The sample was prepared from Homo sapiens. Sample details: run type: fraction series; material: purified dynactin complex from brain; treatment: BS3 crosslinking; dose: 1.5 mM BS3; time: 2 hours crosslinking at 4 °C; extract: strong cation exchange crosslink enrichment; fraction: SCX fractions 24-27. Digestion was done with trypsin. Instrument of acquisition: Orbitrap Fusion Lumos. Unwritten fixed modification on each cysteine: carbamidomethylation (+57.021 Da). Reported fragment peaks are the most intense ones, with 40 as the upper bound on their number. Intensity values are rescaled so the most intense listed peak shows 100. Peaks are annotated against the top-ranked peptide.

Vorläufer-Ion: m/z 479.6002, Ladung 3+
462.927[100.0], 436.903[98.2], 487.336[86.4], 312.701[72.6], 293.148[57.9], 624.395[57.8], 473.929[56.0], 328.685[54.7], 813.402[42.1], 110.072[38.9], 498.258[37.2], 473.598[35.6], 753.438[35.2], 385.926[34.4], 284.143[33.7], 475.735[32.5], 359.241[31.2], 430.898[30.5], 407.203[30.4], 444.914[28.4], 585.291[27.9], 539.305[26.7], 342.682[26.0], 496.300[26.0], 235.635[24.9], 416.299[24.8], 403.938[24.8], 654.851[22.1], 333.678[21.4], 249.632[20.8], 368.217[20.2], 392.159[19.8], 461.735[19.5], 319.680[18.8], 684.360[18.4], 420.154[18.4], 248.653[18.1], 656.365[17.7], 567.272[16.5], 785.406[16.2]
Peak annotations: H immonium = 110.072; b4++ = 249.632; b5-H2O++ = 284.143; b5++ = 293.148; y5++ = 312.701; b6-H2O++ = 333.678; b6++ = 342.682; y6-H2O++ = 368.217; b7++ = 407.203; y3 = 416.299; prec-H2O+++ = 473.598; prec-NH3+++ = 473.929; b8++ = 475.735; y4 = 487.336; b4 = 498.258; b5 = 585.291; y5 = 624.395; a6 = 656.365; b6 = 684.360; y6 = 753.438; a7 = 785.406; b7 = 813.402
Assignment: FRGHSVEHALRK (very strong)
Modifications: none; Chemical formula: C63H101N23O16; Theoretical neutral mass: 1435.7797 Da; Protein: Heat shock 70 kDa protein 12A (HSPA12A, O43301); Protein positions: 416-427; Species: Homo sapiens; Neutral mass: 1435.779 Da